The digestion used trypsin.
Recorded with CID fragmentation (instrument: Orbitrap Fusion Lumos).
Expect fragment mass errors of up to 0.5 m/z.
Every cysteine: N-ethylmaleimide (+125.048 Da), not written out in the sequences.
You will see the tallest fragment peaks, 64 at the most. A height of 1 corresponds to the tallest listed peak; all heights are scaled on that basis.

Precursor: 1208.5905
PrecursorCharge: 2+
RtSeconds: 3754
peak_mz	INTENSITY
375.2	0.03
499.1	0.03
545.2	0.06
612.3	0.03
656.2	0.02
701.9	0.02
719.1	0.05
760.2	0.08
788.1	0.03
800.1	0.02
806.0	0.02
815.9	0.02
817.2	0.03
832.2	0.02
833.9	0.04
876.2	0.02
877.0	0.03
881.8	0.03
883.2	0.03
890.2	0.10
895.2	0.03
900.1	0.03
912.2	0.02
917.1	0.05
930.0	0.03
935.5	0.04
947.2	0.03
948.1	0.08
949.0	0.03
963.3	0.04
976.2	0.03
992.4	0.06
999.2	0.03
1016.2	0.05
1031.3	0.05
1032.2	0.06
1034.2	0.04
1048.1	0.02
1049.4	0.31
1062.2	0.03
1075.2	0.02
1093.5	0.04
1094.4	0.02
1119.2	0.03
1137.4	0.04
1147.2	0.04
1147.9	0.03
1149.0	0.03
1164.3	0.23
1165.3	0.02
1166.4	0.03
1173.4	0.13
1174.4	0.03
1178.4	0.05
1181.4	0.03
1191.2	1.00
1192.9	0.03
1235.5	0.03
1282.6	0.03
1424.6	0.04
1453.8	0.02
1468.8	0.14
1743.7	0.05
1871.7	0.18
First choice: TRALYQTEAFTADFQQPTEAK
Conf.: probable
Elemental formula: C107H162N28O36
Matched intensity: 23%
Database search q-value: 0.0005
Protein's organism: Mus musculus
Observed mass: 2415.166 Da
Residues the ladder does not order: T1-E8, A9-F10, A12-D13, F14-Q15, P17-K21
Labelled peaks: 1164.3 is b10-NH3+, 1871.7 is b16+, 1468.8 is b13+, 545.2 is y5+, 1016.2 is b9-H2O+, 1743.7 is b15+, 935.5 is a8+, 963.3 is b8+, 817.2 is b7-NH3+, 1181.4 is b10+, 1235.5 is y11+, 1282.6 is b11+, 1165.3 is b10-NH3+ M+1, 656.2 is y6-NH3+